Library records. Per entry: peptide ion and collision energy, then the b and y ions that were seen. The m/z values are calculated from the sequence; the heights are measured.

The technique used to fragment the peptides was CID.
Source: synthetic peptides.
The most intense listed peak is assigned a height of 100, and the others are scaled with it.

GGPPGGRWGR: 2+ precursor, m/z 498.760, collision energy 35
175.119 17% y1, 212.103 11% b3, 232.140 6% y2, 309.156 6% b4, 316.175 4% y5(2+), 366.177 4% b5,
383.193 4% b8(2+), 393.212 13% y7(2+), 411.704 70% b9(2+), 418.220 26% y3, 423.199 13% b6, 441.738 100% y8(2+),
470.249 28% y9(2+), 574.321 6% y4, 579.300 15% b7, 631.342 4% y5, 688.364 9% y6, 765.379 2% b8,
785.417 26% y7, 822.401 23% b9, 882.469 4% y8

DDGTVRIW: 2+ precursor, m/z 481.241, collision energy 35
205.097 52% y1, 231.061 25% b2, 288.083 7% b3, 318.181 25% y2, 366.214 9% y6(2+), 379.196 6% b7(2+),
389.130 49% b4, 423.727 9% y7(2+), 474.282 55% y3, 488.199 3% b5, 573.351 100% y4, 644.300 25% b6,
674.398 12% y5, 731.420 55% y6, 757.384 71% b7

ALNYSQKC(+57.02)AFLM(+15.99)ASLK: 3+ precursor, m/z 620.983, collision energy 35
185.128 2% b2, 260.197 2% y2, 299.171 3% b3, 339.696 3% y6(2+), 347.229 3% y3, 403.214 1% b7(2+),
413.231 8% y7(2+), 418.266 5% y4, 448.749 1% y8(2+), 462.235 5% b4, 483.229 5% b8(2+), 518.748 13% b9(2+),
528.764 3% y9(2+), 549.267 2% b5, 565.301 17% y5, 592.282 23% b10(2+), 592.812 3% y10(2+), 648.824 8% b11(2+),
656.841 6% y11(2+), 677.325 3% b6, 678.385 31% y6, 700.357 32% y12(2+), 722.342 7% b12(2+), 757.860 4% b13(2+),
781.889 16% y13(2+), 801.376 4% b14(2+), 805.420 2% b7, 825.454 24% y7, 838.910 100% y14(2+), 857.918 6% b15(2+),
895.452 2% y15(2+), 896.491 7% y8, 965.451 1% b8, 1036.488 7% b9, 1056.522 2% y9, 1183.556 2% b10,
1184.617 1% y10

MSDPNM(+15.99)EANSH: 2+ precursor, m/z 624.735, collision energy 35
219.080 5% b2, 243.109 3% y2, 279.119 2% y5(2+), 334.107 18% b3, 357.152 9% y3, 428.189 11% y4,
458.185 100% y8(2+), 515.698 83% y9(2+), 545.202 2% b5, 557.231 10% y5, 559.214 6% y10(2+), 692.238 6% b6,
704.267 6% y6, 818.310 5% y7, 821.280 6% b7, 892.318 6% b8, 915.362 61% y8, 1006.360 2% b9,
1030.389 20% y9, 1093.392 2% b10, 1117.422 10% y10

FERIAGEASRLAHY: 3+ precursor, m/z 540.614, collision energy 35
182.081 5% y1, 319.140 6% y2, 373.701 1% y6(2+), 402.206 1% b7(2+), 409.219 7% y7(2+), 433.219 2% b3,
503.261 2% y4, 559.291 6% b10(2+), 594.312 2% y11(2+), 615.833 8% b11(2+), 617.341 3% b5, 651.352 100% b12(2+),
672.363 1% y12(2+), 674.362 1% b6, 719.881 86% b13(2+), 746.394 2% y6, 803.405 7% b7, 817.432 2% y7

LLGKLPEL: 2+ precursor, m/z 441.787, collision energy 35
132.102 1% y1, 227.175 32% b2, 358.197 4% y3, 376.239 5% b7(2+), 385.245 2% y7(2+), 412.292 2% b4,
471.281 2% y4, 525.376 4% b5, 656.398 100% y6, 751.471 11% b7, 769.482 5% y7

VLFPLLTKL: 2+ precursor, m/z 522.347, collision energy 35
213.160 35% b2, 260.197 5% y2, 342.736 5% y6(2+), 360.228 26% b3, 361.245 8% y3, 416.271 51% y7(2+),
456.799 34% b8(2+), 457.281 17% b4, 472.813 5% y8(2+), 474.329 3% y4, 570.365 3% b5, 683.449 6% b6,
684.465 77% y6, 784.497 8% b7, 831.534 100% y7, 912.592 8% b8, 944.618 2% y8

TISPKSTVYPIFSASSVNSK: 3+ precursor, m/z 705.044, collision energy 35
215.139 6% b2, 234.145 4% y2, 302.171 10% b3, 346.682 2% y7(2+), 348.188 23% y3, 358.203 6% b7(2+),
390.198 2% y8(2+), 399.224 3% b4, 407.737 2% b8(2+), 447.256 29% y4, 463.733 30% y9(2+), 489.269 22% b9(2+),
520.275 2% y10(2+), 527.319 2% b5, 534.288 60% y5, 537.795 41% b10(2+), 568.801 91% y11(2+), 594.337 67% b11(2+),
614.351 3% b6, 621.320 100% y6, 650.333 32% y12(2+), 667.871 78% b12(2+), 692.357 43% y7, 699.867 1% y13(2+),
711.387 2% b13(2+), 715.398 2% b7, 746.906 31% b14(2+), 779.389 68% y8, 790.422 59% b15(2+), 793.907 2% y15(2+),
814.467 34% b8, 833.938 27% b16(2+), 857.954 3% y16(2+), 883.472 28% b17(2+), 906.481 3% y17(2+), 926.458 75% y9,
940.494 35% b18(2+), 949.997 43% y18(2+), 977.530 88% b9, 984.010 5% b19(2+), 1006.539 2% y19(2+), 1039.542 10% y10,
1074.583 1% b10, 1136.595 20% y11, 1187.667 28% b11

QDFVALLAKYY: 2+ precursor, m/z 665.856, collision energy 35
244.093 3% b2, 345.145 27% y2, 391.161 6% b3, 473.239 26% y3, 490.230 6% b4, 493.787 2% b9(2+),
544.277 57% y4, 561.267 14% b5, 575.319 43% b10(2+), 601.826 1% y10(2+), 657.361 100% y5, 674.351 5% b6,
770.445 26% y6, 787.435 16% b7, 841.482 32% y7, 858.472 19% b8, 940.550 7% y8, 986.567 28% b9,
1087.619 8% y9, 1149.630 16% b10